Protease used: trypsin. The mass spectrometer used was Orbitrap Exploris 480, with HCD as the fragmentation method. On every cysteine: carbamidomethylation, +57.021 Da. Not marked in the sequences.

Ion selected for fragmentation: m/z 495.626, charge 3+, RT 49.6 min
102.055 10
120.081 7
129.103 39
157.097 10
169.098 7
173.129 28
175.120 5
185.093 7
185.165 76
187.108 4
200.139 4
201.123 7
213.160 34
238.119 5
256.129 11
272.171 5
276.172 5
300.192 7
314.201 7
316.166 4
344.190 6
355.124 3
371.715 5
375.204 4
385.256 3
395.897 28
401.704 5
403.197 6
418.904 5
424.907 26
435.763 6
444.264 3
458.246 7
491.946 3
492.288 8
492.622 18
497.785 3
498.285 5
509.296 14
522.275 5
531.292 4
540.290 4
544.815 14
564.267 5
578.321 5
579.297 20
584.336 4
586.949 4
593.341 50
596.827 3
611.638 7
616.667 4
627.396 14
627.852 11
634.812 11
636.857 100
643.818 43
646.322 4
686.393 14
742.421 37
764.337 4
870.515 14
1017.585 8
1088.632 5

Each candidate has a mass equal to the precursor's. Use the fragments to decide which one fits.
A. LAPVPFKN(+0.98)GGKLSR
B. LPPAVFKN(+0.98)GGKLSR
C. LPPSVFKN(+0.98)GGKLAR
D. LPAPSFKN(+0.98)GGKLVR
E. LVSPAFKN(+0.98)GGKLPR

E, sequence LVSPAFKN(+0.98)GGKLPR.

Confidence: 0.99
Labelled peaks: 175.120: y1 | 272.171: y2 | 385.256: y3 | 627.396: y6 | 314.201: y6++ | 742.421: y7 | 371.715: y7++ | 870.515: y8 | 435.763: y8++ | 1017.585: y9 | 509.296: y9++ | 1088.632: y10 | 544.815: y10++ | 593.341: y11++ | 395.897: y11+++ | 636.857: y12++ | 424.907: y12+++ | 686.393: y13++ | 213.160: b2 | 300.192: b3 | 458.246: b9++ | 627.852: y12-H2O++ | 185.165: a2 | 157.097: int. SP-CO | 169.098: int. PA | 185.093: int. SP | 187.108: int. VS | 238.119: int. SPA-H2O | 256.129: int. SPA | 276.172: int. FK | 316.166: int. PAF | 403.197: int. SPAF | 444.264: int. PAFK | 120.081: immonium F